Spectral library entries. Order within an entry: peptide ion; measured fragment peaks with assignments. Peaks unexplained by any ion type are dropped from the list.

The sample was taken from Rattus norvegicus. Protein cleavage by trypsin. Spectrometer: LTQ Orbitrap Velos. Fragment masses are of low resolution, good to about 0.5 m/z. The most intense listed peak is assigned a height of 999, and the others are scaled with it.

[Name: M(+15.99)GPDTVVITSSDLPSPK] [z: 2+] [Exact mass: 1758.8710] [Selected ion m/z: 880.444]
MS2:
331.22 266 [y3], 428.36 554 [y4], 617.32 334 [b6], 716.48 275 [b7]
806.87 425 [y16++], 829.30 237 [b8], 830.67 581 [y8], 871.68 177 [parent-H2O++]
931.43 843 [y9], 932.59 226 [y9 isotope], 1044.54 577 [y10], 1045.55 213 [y10 isotope]
1143.65 999 [y11], 1144.59 572 [y11 isotope], 1332.63 221 [b13], 1411.72 185 [b14-H2O]
Reliability: 99%

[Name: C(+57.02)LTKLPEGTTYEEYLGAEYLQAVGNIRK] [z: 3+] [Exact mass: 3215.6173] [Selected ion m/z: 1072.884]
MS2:
503.30 25 [b4], 599.33 24 [b5-NH3], 616.37 40 [b5], 697.47 31 [b12++]
1028.57 35 [b18++], 1058.76 82 [y18++], 1188.40 48 [y21++], 1252.69 22 [y22++]
1264.71 36 [b11], 1290.70 57 [y11], 1301.40 999 [y23++], 1357.94 309 [y24++]
1418.80 32 [y13], 1419.81 16 [y13 isotope], 1472.28 22 [y26++], 1855.90 13 [b16]
Reliability: 99%

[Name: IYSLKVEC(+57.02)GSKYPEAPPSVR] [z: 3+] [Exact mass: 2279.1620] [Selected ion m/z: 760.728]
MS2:
346.13 75 [b3-H2O], 426.74 236 [y8++], 555.38 194 [y5], 608.25 69 [y6-H2O]
626.35 132 [y6], 633.55 276 [b11++], 668.92 520 [y18+++], 706.11 523 [b12-H2O++]
714.79 791 [b12++], 724.47 109 [y13++], 737.37 114 [y7-H2O], 827.94 250 [b14++]
833.39 98 [b7], 838.77 408 [y15++], 852.42 999 [y8], 853.29 577 [y8 isotope]
902.36 120 [y16++], 1002.94 817 [y18++], 1428.76 100 [b12]
Reliability: 99%

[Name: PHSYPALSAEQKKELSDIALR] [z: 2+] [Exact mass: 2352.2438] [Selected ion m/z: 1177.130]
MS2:
472.33 526 [y4], 565.19 162 [b5-NH3], 587.28 142 [y5], 625.22 47 [a6]
766.30 116 [b7], 916.52 555 [y8], 1016.52 589 [y18++], 1051.05 203 [y19-H2O++]
1119.73 135 [y20-H2O++], 1128.92 520 [y20++], 1282.63 58 [y11-H2O], 1309.63 298 [b12]
1420.75 110 [b13-NH3], 1587.82 396 [y14], 1588.98 100 [y14 isotope], 1700.88 121 [y15]
1868.96 999 [y17], 1870.08 361 [y17 isotope]
Reliability: 99%

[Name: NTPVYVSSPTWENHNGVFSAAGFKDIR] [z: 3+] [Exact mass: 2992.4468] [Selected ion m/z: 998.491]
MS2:
920.89 85 [y25-H2O+++], 927.04 999 [y25+++], 1073.72 191 [y19++], 1117.00 90 [y20++]
1160.80 236 [y21++], 1210.14 93 [y22++], 1267.66 45 [y12], 1268.58 31 [y12 isotope]
1353.81 273 [b25++], 1381.76 26 [y13], 1389.83 108 [y25++]
Reliability: 99%